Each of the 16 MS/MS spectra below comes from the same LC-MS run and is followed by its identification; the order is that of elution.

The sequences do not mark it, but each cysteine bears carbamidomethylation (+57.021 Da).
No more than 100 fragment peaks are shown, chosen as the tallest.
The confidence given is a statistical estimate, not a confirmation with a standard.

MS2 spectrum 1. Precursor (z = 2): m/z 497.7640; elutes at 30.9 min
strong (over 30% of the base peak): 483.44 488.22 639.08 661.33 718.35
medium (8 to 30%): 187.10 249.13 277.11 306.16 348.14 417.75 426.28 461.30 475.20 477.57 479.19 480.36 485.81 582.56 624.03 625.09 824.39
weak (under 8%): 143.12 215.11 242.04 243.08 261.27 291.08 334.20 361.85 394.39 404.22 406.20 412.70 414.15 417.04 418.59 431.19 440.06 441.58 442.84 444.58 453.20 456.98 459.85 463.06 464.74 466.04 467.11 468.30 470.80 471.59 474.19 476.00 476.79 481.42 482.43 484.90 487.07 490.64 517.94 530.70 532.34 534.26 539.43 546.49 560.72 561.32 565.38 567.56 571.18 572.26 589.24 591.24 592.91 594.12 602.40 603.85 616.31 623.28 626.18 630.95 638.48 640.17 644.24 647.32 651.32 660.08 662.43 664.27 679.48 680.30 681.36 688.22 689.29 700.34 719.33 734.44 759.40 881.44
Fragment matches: 647.32 -> y5; 718.35 -> y6 +A; 881.44 -> y7 +Y; 277.11 -> b2 +IY; 348.14 -> b3 +A; 243.08 -> y2-H2O; 700.34 -> y6-H2O; 249.13 -> a2; 719.33 -> y6 isotope
Ranking:
1. IYAEEKNK - probable
2. YLAENKEK - outside chance
More than one sequence is compatible with the scan.
Calculated monoisotopic mass: 993.5131 Da; Taxon: Mus musculus; Neutral mass: 993.513 Da

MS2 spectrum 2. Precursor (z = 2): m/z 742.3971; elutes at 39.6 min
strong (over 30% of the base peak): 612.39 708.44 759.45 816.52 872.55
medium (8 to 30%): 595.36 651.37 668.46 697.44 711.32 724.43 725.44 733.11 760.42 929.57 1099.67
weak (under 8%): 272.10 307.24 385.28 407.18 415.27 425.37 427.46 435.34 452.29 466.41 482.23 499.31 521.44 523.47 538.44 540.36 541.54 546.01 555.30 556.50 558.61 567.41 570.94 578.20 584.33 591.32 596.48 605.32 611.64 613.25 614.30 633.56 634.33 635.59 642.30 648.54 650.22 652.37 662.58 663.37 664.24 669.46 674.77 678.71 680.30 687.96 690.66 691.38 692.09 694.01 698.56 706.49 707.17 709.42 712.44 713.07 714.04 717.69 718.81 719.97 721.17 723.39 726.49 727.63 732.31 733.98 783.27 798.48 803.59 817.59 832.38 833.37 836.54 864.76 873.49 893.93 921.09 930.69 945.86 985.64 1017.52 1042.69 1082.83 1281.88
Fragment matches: 555.30 -> y5; 832.38 -> b6; 929.57 -> b7 +P; 1099.67 -> b9 +GL; 733.11 -> prec-H2O 2+; 930.69 -> b7 isotope
Ranking:
1. ECLRCLPGLLPR - probable
Calculated monoisotopic mass: 1482.7799 Da; Taxon: Mus musculus; Neutral mass: 1482.780 Da

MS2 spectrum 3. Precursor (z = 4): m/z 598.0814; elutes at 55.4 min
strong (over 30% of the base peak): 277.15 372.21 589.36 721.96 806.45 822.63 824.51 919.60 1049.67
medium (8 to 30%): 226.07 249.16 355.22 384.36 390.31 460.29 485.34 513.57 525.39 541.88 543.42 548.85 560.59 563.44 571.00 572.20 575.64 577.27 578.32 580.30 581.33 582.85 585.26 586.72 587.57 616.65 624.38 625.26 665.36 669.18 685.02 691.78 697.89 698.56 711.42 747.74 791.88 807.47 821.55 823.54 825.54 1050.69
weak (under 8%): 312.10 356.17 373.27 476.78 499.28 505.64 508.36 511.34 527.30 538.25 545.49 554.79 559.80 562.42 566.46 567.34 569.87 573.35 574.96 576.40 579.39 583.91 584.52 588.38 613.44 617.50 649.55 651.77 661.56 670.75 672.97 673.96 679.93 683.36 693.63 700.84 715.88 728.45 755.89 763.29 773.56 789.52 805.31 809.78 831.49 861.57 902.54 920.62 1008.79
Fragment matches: 861.57 -> y8; 616.65 -> y11 2+ +IEK; 672.97 -> y12 2+ +I; 822.63 -> y15 2+ +PTT; 625.26 -> y17 3+ +TK; 697.89 -> y19 3+ +SM; 580.30 -> b11 2+; 700.84 -> b13 2+ +IE; 499.28 -> b5-H2O; 571.00 -> b11-H2O 2+
Ranking:
1. QVASMTKPTTIIEKNGDTITIK - probable
Calculated monoisotopic mass: 2388.2934 Da; Taxon: Mus musculus; Neutral mass: 2388.296 Da

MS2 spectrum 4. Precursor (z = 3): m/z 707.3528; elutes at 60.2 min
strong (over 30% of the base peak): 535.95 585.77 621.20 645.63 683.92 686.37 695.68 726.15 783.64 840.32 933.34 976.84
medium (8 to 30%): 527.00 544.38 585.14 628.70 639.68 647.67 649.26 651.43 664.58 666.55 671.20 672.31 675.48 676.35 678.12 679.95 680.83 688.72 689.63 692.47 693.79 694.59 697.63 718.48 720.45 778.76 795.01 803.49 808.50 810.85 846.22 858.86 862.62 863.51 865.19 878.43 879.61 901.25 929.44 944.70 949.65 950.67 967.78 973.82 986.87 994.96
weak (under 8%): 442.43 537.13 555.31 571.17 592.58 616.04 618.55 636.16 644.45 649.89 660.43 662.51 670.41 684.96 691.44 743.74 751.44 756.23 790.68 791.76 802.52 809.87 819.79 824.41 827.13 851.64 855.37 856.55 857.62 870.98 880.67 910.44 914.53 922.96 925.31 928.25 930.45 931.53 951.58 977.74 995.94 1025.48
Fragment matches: 660.43 -> y5; 675.48 -> y11 2+; 726.15 -> y12 2+ +T; 783.64 -> y13 2+ +D; 840.32 -> y14 2+ +I; 933.34 -> y15 2+ +W; 976.84 -> y16 2+ +S; 683.92 -> y17 3+ +P; 555.31 -> b5; 670.41 -> b6 +D
Ranking:
1. APSWIDTGLSEM[Oxidation]RLEKDR - secure
Calculated monoisotopic mass: 2119.0368 Da; Taxon: Mus musculus; Neutral mass: 2119.037 Da

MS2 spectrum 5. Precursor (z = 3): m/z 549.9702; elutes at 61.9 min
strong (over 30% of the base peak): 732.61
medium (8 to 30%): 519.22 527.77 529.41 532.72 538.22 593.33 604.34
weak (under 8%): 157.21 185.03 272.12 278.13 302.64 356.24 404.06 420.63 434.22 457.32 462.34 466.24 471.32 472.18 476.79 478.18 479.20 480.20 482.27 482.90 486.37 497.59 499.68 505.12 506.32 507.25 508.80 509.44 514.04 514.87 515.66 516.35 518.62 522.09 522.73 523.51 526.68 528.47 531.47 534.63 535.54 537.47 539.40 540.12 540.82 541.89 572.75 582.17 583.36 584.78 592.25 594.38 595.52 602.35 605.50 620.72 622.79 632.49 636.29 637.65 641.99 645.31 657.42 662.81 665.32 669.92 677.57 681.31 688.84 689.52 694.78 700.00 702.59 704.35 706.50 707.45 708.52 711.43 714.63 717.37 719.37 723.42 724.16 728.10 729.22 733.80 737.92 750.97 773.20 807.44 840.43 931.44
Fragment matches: 604.34 -> y5; 717.37 -> y6 +L; 732.61 -> y13 2+; 185.03 -> b2 +AL; 931.44 -> b9; 605.50 -> y5 isotope
Ranking:
1. ALSSESVEKLPVFNK - secure
Calculated monoisotopic mass: 1646.8879 Da; Taxon: Mus musculus; Neutral mass: 1646.889 Da

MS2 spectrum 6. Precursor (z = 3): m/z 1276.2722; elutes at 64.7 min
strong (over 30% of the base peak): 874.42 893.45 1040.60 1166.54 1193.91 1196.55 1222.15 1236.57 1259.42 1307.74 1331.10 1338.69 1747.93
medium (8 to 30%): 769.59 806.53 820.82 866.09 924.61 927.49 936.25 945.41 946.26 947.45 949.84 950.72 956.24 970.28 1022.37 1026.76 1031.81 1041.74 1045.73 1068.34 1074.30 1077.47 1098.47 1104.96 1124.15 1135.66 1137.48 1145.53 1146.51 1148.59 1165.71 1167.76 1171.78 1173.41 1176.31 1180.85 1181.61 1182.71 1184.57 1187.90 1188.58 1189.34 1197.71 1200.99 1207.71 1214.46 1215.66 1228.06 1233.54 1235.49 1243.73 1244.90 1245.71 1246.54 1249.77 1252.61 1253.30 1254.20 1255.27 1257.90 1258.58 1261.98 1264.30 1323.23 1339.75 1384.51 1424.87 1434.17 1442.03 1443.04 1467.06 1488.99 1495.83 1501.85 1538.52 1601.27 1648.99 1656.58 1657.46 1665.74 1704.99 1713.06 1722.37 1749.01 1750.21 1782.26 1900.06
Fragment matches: 924.61 -> y8; 1166.54 -> y10 +NQ; 1338.69 -> y12 +GD; 1747.93 -> y16; 874.42 -> y16 2+; 956.24 -> y17 2+ +Y; 1442.03 -> y25 2+; 945.41 -> b8; 1214.46 -> b11 +GPD; 1040.60 -> b17 2+; 1331.10 -> b23 2+; 1495.83 -> b26 2+ +NQS; 1193.91 -> b31 3+; 1196.55 -> b11-H2O; 769.59 -> b13 2+ or y14 2+; 1145.53 -> b19 2+ or y20 2+; 1148.59 -> y10-H2O or b30 3+; 1197.71 -> b11-H2O isotope; 1339.75 -> y12 isotope; 1749.01 -> y16 isotope
Ranking:
1. EWGYASHNGPDHWHELYPIAKGDNQSPIELHTK - probable
Calculated monoisotopic mass: 3825.7924 Da; Taxon: Mus musculus; Neutral mass: 3825.795 Da

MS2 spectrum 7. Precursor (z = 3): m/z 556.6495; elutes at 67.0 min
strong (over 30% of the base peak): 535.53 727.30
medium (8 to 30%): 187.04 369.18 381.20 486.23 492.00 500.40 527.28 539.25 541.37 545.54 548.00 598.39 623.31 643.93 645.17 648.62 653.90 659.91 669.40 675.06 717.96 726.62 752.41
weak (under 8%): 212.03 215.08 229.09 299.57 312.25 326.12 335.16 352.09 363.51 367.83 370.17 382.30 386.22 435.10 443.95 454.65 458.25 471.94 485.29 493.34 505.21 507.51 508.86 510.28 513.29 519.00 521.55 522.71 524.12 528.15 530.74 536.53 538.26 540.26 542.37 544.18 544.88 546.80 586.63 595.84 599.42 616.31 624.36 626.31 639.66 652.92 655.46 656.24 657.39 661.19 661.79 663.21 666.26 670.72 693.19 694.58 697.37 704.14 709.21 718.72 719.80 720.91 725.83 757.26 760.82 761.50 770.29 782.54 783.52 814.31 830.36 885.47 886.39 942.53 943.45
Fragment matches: 598.39 -> y5; 761.50 -> y6 +Y; 381.20 -> y6 2+; 500.40 -> y8 2+ +TH; 727.30 -> y12 2+; 215.08 -> b2 +LT; 535.53 -> b9 2+; 752.41 -> b7-H2O; 187.04 -> a2; 669.40 -> b6 or b12 2+; 599.42 -> y5 isotope
Ranking:
1. LTQVLNTHYVAPRR - probable
Calculated monoisotopic mass: 1666.9267 Da; Neutral mass: 1666.927 Da

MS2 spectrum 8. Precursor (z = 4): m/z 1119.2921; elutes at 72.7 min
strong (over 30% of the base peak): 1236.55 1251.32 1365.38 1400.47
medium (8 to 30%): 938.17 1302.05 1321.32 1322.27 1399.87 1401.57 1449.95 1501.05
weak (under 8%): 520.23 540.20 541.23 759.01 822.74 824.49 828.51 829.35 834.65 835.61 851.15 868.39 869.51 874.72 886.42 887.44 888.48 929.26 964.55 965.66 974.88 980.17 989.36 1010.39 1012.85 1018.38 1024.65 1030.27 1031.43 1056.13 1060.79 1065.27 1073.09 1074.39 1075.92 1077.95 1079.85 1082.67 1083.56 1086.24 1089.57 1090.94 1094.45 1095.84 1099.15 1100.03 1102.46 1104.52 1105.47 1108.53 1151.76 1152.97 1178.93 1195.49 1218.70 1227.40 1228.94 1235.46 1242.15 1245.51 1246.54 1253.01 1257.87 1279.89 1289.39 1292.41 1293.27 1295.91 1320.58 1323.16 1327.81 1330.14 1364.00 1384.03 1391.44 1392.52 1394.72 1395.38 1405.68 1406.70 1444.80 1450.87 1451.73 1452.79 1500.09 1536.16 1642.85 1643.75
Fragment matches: 1245.51 -> b11; 1405.68 -> b12 +C; 1246.54 -> b11 isotope
Ranking:
1. AFQFVETHGEVCPANWTPESPTIKPSPTASKEYFEKVHQ - probable
Calculated monoisotopic mass: 4473.1376 Da; Neutral mass: 4473.139 Da

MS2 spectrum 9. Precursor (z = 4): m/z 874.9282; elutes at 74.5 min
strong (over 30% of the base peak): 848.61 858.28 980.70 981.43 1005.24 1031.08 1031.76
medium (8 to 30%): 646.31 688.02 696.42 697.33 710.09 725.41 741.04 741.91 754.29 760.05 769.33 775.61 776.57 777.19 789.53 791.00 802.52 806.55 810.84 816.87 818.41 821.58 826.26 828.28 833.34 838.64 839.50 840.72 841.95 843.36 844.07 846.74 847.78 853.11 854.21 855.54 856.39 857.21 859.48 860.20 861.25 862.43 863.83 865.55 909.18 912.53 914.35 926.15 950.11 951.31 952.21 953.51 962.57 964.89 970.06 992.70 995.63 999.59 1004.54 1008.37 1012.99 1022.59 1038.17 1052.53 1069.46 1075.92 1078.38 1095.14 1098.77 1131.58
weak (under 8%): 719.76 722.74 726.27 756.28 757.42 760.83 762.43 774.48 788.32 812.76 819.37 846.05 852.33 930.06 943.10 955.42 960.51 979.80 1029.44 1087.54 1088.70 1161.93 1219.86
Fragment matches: 858.28 -> y15 2+; 952.21 -> y17 2+ +ST; 980.70 -> y18 2+ +G; 1031.08 -> y19 2+ +T; 1087.54 -> y20 2+ +I; 646.31 -> b6; 960.51 -> b9 +SLN
Ranking:
1. VDGDVCSLNEFSITGSTYAPEGEVLKNDKPVR - secure
Calculated monoisotopic mass: 3495.6828 Da; Taxon: Mus musculus; Neutral mass: 3495.684 Da

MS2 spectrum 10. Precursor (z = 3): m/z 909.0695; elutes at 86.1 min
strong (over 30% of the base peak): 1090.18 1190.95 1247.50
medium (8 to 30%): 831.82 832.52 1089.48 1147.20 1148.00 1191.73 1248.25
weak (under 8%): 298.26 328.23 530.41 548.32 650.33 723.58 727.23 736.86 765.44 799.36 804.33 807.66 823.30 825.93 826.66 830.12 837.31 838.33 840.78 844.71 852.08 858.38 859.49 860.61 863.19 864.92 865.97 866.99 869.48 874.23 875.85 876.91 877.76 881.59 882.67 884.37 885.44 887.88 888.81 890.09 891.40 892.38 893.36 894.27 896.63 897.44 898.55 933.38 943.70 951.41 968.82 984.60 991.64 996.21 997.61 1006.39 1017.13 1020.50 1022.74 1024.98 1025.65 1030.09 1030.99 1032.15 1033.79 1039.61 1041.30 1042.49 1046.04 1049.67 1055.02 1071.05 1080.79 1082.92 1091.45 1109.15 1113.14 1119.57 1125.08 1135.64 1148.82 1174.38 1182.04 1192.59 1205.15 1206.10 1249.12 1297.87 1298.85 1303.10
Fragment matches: 997.61 -> y16 2+; 1147.20 -> y19 2+ +DPS; 1190.95 -> y20 2+ +S; 1247.50 -> y21 2+ +L; 831.82 -> y21 3+; 548.32 -> b5; 1089.48 -> y18 2+ or b10-H2O
Ranking:
1. MTLSDPSEMDELMSEEAYEKYVK - probable
Calculated monoisotopic mass: 2724.1856 Da; Taxon: Mus musculus; Neutral mass: 2724.187 Da

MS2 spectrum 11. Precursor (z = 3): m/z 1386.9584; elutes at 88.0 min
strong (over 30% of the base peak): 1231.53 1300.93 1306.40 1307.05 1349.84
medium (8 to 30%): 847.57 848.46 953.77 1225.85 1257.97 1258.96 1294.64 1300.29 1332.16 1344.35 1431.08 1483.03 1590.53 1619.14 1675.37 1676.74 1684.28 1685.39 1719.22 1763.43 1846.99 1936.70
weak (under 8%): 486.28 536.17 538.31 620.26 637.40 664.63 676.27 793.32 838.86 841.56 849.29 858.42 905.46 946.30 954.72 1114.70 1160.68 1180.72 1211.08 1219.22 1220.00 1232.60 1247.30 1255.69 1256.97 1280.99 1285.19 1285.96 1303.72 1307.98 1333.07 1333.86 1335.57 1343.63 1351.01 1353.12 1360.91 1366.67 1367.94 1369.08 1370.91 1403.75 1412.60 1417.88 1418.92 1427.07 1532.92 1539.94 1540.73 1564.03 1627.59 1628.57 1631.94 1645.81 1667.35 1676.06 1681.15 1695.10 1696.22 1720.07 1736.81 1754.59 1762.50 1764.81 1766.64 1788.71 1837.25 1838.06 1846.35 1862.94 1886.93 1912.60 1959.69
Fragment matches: 536.17 -> y4; 905.46 -> y7 +LQQ; 847.57 -> y14 2+; 953.77 -> y16 2+ +PD; 1257.97 -> y21 2+; 1417.88 -> y24 2+ +TAF; 1590.53 -> y27 2+ +TDE; 1719.22 -> y30 2+ +SGL; 1762.50 -> y31 2+ +S; 1846.35 -> y33 2+ +PA; 1231.53 -> y33 3+; 1306.40 -> y35 3+ +PQ; 1684.28 -> b31 2+; 1862.94 -> b34 2+ +QQT; 1936.70 -> b35 2+ +M[Oxidation]; 1676.74 -> y14-NH3; 793.32 -> b8-NH3; 1431.08 -> b27-H2O 2+; 1619.14 -> b30-NH3 2+ or b30-H2O 2+; 1675.37 -> y29 2+ or b31-H2O 2+
Ranking:
1. [Acetyl]-AEPQPASSGLTDETAFSCCSDPDPSTKDFLLQQTM[Oxidation]LR - secure
Calculated monoisotopic mass: 4157.8504 Da; Taxon: Mus musculus; Neutral mass: 4157.853 Da

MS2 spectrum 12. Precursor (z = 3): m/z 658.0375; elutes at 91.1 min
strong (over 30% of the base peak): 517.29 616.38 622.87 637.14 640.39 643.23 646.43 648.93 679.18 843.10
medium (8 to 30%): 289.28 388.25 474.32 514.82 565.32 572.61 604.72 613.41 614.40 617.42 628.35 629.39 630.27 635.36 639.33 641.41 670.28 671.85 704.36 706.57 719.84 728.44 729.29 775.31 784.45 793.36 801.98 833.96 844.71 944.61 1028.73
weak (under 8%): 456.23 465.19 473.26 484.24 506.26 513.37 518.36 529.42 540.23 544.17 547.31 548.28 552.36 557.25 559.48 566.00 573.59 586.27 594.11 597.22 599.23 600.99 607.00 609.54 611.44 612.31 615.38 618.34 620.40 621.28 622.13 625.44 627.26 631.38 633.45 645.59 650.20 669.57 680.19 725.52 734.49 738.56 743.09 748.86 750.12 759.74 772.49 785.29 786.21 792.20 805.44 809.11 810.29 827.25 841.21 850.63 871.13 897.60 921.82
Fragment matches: 289.28 -> y3 +GGR; 388.25 -> y4 +V; 517.29 -> y5 +E; 616.38 -> y6 +V; 729.29 -> y7 +L; 944.61 -> y9 +TN; 572.61 -> y15 3+; 1028.73 -> b9; 514.82 -> b9 2+; 565.32 -> b10 2+ +T; 679.18 -> b12 2+ +NL; 728.44 -> b13 2+ +V; 613.41 -> b11-H2O 2+; 518.36 -> y5 isotope; 617.42 -> y6 isotope
Ranking:
1. EAGIRQFLLTNLVEVGGR - secure
Calculated monoisotopic mass: 1971.0902 Da; Taxon: Mus musculus; Neutral mass: 1971.091 Da

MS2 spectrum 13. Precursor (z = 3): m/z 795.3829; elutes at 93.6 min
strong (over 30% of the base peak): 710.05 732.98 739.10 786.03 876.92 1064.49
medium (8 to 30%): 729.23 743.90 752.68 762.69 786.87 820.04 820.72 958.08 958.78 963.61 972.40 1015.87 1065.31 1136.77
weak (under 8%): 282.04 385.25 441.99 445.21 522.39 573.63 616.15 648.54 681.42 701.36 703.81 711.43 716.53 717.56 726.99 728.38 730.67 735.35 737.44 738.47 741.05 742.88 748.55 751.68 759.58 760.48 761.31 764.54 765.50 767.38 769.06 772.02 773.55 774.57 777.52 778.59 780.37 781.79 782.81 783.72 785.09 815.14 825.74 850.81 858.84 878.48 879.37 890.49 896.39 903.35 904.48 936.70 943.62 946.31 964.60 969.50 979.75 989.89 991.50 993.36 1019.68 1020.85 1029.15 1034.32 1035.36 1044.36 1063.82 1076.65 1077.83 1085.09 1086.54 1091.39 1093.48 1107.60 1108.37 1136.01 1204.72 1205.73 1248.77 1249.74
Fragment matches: 522.39 -> y4; 764.54 -> y6 +LE; 991.50 -> y8 +KV; 1248.77 -> y10 +QE; 762.69 -> y12 2+ +CD; 820.04 -> y13 2+ +D; 876.92 -> y14 2+ +I; 958.08 -> y15 2+ +Y; 1015.87 -> y16 2+ +D; 1064.49 -> y17 2+ +P; 710.05 -> y17 3+; 739.10 -> y18 3+ +S; 752.68 -> b13-H2O 2+ or b13-NH3 2+; 1249.74 -> y10 isotope
Ranking:
1. LGSPDYIDCDQEKVLEDFLK - probable
Calculated monoisotopic mass: 2383.1253 Da; Taxon: Mus musculus; Neutral mass: 2383.127 Da

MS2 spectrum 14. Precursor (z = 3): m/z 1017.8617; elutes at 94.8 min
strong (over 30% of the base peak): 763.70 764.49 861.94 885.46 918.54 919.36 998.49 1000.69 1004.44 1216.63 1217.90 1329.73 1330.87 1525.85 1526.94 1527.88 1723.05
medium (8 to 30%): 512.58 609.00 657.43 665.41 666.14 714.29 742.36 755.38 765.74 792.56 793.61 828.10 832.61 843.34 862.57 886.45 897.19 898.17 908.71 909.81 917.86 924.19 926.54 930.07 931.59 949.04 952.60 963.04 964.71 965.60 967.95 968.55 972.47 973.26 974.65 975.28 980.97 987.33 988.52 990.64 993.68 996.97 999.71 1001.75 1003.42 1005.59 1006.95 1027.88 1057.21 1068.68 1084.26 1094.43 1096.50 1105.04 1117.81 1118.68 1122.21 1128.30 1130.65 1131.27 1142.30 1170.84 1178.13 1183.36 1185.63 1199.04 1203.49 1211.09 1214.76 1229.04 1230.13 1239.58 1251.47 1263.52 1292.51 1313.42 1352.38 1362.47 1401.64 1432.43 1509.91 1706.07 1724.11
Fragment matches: 1216.63 -> y11; 666.14 -> y12 2+ +N; 1432.43 -> y26 2+; 1214.76 -> b11; 657.43 -> b12 2+ +V; 764.49 -> b14 2+ +IT; 918.54 -> b17 2+ +GHN; 1329.73 -> b24-H2O 2+
Ranking:
1. STEGGRRNENLVITGHNQPIVFQQGATK - probable
Calculated monoisotopic mass: 3050.5646 Da; Taxon: Mus musculus; Neutral mass: 3050.563 Da

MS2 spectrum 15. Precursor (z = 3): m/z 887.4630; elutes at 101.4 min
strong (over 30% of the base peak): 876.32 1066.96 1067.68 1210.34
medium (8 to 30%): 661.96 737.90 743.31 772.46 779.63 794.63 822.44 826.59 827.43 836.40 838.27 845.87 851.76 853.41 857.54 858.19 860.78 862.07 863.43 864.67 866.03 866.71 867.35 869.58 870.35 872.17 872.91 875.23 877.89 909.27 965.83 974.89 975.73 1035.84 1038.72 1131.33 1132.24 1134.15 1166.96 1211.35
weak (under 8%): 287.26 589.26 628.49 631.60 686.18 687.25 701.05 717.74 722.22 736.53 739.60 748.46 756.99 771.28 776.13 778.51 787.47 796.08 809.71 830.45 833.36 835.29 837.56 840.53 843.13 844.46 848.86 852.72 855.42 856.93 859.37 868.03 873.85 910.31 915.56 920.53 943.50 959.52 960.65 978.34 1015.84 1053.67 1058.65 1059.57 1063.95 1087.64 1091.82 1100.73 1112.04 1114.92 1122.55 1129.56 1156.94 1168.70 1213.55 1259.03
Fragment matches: 959.52 -> y9; 737.90 -> y13 2+; 794.63 -> y14 2+ +L; 909.27 -> y16 2+ +TQ; 974.89 -> y17 2+ +M; 1038.72 -> y18 2+ +Q; 1066.96 -> y19 2+ +G; 1131.33 -> y20 2+ +Q; 1166.96 -> y21 2+ +A; 1210.34 -> y22 2+ +S; 844.46 -> b8; 851.76 -> b15 2+
Ranking:
1. QLSAQGQMTQLCELINKSGELLAK - secure
Calculated monoisotopic mass: 2659.3673 Da; Neutral mass: 2659.367 Da

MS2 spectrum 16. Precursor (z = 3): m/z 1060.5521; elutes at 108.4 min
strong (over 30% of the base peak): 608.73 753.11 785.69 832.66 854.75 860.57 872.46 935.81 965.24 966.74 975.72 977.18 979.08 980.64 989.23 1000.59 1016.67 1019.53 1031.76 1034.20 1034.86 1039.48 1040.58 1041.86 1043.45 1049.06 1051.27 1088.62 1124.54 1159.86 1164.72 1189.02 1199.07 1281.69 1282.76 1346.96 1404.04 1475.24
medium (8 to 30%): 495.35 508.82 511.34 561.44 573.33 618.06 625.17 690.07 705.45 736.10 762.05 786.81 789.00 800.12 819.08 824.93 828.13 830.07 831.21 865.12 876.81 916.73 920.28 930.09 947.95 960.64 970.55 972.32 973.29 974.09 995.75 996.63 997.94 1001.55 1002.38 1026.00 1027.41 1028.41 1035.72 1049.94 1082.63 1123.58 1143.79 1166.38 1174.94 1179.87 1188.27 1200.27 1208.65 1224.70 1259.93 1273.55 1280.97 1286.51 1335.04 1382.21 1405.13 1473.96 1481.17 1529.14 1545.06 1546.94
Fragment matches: 785.69 -> y8; 872.46 -> y9 +S; 1000.59 -> y10 +K; 865.12 -> y18 2+; 974.09 -> y20 2+ +AF; 1123.58 -> y23 2+ +LNA; 1281.69 -> y26 2+ +DAM; 762.05 -> b14 2+; 1473.96 -> b29 2+ or y15; 786.81 -> y8 isotope; 1001.55 -> y10 isotope
Ranking:
1. VFQDKDAMLNAAFALAADISSKSPVAVQGSK - probable
Calculated monoisotopic mass: 3178.6332 Da; Taxon: Mus musculus; Neutral mass: 3178.634 Da

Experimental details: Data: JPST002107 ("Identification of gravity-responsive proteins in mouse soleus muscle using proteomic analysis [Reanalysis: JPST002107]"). Source organism: Mus musculus. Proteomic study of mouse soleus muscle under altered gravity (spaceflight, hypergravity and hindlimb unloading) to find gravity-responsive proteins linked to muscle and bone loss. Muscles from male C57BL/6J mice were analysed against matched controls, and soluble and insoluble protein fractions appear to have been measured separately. Recorded for this sample: strain: C57BL/6J; material: soleus muscle; treatment: hypergravity. Protein cleavage by trypsin. Instrument of acquisition: LTQ Orbitrap Elite. Fragments were measured at unit resolution, so match them within 0.5 m/z.